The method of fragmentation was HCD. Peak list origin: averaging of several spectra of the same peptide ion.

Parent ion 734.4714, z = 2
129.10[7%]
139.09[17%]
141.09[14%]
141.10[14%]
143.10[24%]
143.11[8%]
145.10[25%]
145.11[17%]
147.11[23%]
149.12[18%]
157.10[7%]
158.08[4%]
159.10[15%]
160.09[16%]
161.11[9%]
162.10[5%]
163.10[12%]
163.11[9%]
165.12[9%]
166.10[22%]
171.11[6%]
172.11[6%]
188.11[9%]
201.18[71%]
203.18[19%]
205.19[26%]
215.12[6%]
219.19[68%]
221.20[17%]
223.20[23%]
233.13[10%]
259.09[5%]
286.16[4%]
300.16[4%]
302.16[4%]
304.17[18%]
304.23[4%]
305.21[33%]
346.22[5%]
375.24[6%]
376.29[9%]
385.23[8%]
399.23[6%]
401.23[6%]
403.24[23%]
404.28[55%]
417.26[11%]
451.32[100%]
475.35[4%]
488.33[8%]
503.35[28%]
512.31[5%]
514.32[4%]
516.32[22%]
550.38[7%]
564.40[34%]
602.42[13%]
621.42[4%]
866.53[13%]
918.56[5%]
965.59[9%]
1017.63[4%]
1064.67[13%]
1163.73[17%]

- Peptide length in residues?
  Number of residues: 9.

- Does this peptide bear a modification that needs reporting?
  Yes. On the peptide: an iTRAQ 8-plex tag on the N-terminus and an iTRAQ 8-plex tag on K9.

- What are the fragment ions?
  intact tag 305.21
a1 376.29
b1 404.28
y1 451.32
a2 475.35
b2 503.35
y2 550.38
b3 602.42
y3 621.42
y6 866.53
b7 918.56
y7 965.59
b8 1017.63
y8 1064.67

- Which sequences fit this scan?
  {"(+304.21)-VVVGSTAVK(+304.21)": "confident"}

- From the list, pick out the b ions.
  b1, b2, b3, b7 and b8.

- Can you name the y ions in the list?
  y1, y2, y3, y6, y7 and y8.